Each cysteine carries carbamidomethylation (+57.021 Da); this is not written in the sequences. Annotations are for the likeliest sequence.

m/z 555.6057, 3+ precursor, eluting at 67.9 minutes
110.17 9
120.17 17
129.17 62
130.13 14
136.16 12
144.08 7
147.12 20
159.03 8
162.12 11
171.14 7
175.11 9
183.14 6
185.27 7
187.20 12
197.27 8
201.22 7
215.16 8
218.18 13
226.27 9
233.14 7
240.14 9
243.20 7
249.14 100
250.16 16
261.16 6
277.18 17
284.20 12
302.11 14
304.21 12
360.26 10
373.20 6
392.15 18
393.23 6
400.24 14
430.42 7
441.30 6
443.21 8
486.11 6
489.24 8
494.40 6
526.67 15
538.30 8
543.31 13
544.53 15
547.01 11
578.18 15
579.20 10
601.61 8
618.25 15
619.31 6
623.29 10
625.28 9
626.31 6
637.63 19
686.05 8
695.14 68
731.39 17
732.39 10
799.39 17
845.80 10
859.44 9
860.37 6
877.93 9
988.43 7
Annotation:
147.12: y1 +K
218.18: y2 +A
360.26: y4 +AA
489.24: y5 +E
618.25: y6 +E
731.39: y7 +L
859.44: y8 +K
430.42: y8++
988.43: y9 +E
544.53: y10++ +V
637.63: y12++ +AD
695.14: y13++ +D
277.18: b2 +[Delta:H(2)C(2)]-SY
392.15: b3 +D
578.18: b5 +AD
129.17: y1-H2O
201.22: y2-NH3
249.14: a2
136.16: imm Y
393.23: b3 M+1
619.31: y6 M+1
732.39: y7 M+1
860.37: y8 M+1
First choice: [Delta:H(2)C(2)]-SYDADVEKLEEAAAK
ID confidence: probable
Modified residues: an acetaldehyde adduct on the N-terminus; Theoretical neutral mass: 1663.7941 Da; Precursor mass error: +0.7 ppm; Bond coverage: 11 of 14; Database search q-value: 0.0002; Protein match: Uncharacterized protein (SPN3US_0053, G5DEE6); Species: Salmonella phage; Neutral mass: 1663.795 Da

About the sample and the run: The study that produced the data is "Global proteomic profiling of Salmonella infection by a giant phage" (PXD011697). Source organism: Salmonella phage SPN3US. The sample: material: cells; medium: M9CA medium with glucose. The proteins underwent trypsin digestion. Data acquired on Orbitrap Fusion Lumos. Fragments were measured at unit resolution, so match them within 0.5 m/z.